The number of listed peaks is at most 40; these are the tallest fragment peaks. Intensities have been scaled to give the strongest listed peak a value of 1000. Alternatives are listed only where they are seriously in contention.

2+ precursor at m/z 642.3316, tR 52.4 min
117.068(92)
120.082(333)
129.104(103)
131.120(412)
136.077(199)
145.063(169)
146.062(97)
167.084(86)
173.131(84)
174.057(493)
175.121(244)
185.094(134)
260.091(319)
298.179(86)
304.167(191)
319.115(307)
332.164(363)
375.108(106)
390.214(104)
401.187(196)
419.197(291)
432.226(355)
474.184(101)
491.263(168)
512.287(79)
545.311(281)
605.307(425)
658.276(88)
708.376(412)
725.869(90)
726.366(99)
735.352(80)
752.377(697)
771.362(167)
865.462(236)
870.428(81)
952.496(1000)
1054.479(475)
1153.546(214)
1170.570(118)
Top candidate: LW[+31.9898]SLFNTTNR - 90%
Modifications: dioxidation on W2 | Formula: C57H86N16O18 | Backbone bonds with an ion: 8 of 9 | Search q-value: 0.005 | Order taken from the database: T8-N9
Peak labels: 120.08 imm. F, 175.12 y1, 304.17 a2, 332.16 b2, 390.21 y3, 401.19 b3-18, 419.20 b3, 491.26 y4, 605.31 y5, 735.35 y6-17, 752.38 y6, 865.46 y7, 952.50 y8, 1153.55 y9-17, 1170.57 y9

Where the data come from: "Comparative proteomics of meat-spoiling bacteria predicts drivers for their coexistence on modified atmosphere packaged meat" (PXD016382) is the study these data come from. Conditions of this sample: material: bacterial cells; medium: meat simulation medium; time: exponential growth phase. Protein cleavage by trypsin. Instrument = Q Exactive HF-X; fragmentation = HCD.